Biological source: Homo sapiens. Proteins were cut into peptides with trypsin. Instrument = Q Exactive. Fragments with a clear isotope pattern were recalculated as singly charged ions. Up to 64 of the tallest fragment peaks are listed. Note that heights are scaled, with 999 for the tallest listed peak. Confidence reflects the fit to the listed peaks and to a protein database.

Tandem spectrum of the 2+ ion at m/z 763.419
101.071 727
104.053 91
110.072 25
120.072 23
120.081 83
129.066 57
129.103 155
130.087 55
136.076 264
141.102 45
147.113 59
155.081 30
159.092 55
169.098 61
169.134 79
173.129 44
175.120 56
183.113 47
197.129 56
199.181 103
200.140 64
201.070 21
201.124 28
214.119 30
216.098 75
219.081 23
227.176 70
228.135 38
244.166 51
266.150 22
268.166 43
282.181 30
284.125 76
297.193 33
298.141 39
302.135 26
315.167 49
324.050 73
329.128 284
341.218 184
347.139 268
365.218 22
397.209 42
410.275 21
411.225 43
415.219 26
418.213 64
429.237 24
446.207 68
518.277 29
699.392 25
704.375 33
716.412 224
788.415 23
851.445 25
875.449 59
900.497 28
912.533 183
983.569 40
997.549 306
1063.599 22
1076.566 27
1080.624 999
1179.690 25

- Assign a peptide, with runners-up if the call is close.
  #1 MSQVPAPVPLMSLR [confident]

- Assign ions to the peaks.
  immonium Q 101.071
immonium M 104.053
y1 175.120
b2-H2O 201.070
b2 219.081
PAP internal 266.150
VPA internal 268.166
SQV internal 315.167
b3-H2O 329.128
b3 347.139
VPAP internal 365.218
a4 418.213
b4 446.207
y6-NH3 699.392
y6 716.412
y8 912.533
y9 983.569
y10-NH3 1063.599
y10 1080.624
y11 1179.690

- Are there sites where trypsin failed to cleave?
  No missed sites.